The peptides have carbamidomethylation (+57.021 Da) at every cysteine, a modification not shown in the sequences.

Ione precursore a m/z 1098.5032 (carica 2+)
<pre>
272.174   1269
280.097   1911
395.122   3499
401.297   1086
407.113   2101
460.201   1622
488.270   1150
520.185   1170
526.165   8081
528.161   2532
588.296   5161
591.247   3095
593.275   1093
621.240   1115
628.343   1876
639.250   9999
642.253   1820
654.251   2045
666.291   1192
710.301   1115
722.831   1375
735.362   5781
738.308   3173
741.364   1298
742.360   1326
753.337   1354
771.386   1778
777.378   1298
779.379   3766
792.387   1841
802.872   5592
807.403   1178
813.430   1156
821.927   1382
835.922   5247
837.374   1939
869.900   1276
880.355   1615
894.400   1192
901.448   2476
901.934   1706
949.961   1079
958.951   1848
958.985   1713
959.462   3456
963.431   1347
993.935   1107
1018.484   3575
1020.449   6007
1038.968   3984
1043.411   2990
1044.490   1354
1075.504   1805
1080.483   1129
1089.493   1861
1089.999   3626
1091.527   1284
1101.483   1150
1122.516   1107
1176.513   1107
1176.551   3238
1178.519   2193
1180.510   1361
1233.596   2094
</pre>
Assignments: 280.097 (y2 +CT) | 395.122 (y3 +D) | 526.165 (y4 +M) | 639.250 (y5 +L) | 963.431 (y8 +PNL) | 1020.449 (y9 +G) | 1178.519 (y11 +GT) | 588.296 (b4) | 735.362 (b5 +F) | 792.387 (b6 +G) | 1018.484 (b8 +PE) | 1075.504 (b9 +G) | 1176.551 (b10 +T) | 722.831 (b13++ +GPN) | 779.379 (b14++ +L) | 835.922 (b15++ +L) | 901.448 (b16++ +M) | 958.951 (b17++ +D) | 1038.968 (b18++ +C) | 621.240 (y5-H2O) | 949.961 (b17-H2O++) | 1089.493 (precursor-H2O++) | 1089.999 (precursor-NH3++) | 460.201 (internal-IWC)
Best match: KIWCFGPEGTGPNLLMDCT
Confidence: near certain
Modifications: only the fixed ones; Calculated monoisotopic mass: 2194.9850 Da; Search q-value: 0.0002; Observed mass: 2194.992 Da; Peptide ends: one end was not made by the enzyme; Residues the ladder does not order: K1-C4, P7-E8, P12-N13

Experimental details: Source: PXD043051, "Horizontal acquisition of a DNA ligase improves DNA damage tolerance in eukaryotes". The biological material was derived from Adineta vaga. Digestion was done with trypsin. The experiment used timsTOF Pro as its mass spectrometer.